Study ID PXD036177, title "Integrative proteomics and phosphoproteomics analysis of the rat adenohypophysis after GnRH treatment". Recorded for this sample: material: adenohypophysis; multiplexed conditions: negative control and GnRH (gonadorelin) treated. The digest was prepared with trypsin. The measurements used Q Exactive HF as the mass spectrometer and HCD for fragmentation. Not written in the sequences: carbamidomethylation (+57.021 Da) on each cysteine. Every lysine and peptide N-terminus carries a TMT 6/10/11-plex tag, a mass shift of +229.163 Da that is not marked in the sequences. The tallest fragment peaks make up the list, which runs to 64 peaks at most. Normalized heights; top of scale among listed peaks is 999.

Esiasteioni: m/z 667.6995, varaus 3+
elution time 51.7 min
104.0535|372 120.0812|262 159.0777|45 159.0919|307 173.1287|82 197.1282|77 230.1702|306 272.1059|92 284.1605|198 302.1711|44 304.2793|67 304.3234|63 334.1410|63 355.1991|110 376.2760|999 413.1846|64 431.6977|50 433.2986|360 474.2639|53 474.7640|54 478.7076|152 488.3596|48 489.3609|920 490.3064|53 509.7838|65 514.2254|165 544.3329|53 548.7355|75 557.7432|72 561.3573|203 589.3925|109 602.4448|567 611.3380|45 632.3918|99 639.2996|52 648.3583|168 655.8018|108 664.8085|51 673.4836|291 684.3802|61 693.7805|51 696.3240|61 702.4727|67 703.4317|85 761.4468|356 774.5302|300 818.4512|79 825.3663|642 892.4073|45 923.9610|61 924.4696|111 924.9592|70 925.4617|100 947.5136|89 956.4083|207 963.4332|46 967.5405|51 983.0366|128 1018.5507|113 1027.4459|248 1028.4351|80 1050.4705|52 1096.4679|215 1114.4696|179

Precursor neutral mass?
With 1.00728 as the proton mass, (m/z − 1.00728) × 3 = 2000.077 Da.

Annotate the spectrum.
104.0535,immonium M
120.0812,immonium F
159.0777,int AS
230.1702,cleaved tag
284.1605,int SLT-H2O
302.1711,int SLT
376.2760,y1
489.3609,y2
602.4448,y3
639.2996,b3
673.4836,y4
696.3240,b4
774.5302,y5
825.3663,b5
892.4073,b6-CH4SO
956.4083,b6
1027.4459,b7
1096.4679,b8-H2O
1114.4696,b8

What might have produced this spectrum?
M(+15.99)FDGEMASLTAILK [very high, 99%]

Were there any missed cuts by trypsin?
None.

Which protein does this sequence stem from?
protein-ribulosamine 3-kinase (Fn3krp, F7F739), residues 577 to 590.

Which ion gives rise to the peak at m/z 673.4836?
m/z 673.4836 = y4; the last 4 residues (AILK), charge 1+.

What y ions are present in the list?
y1, y2, y3, y4 and y5.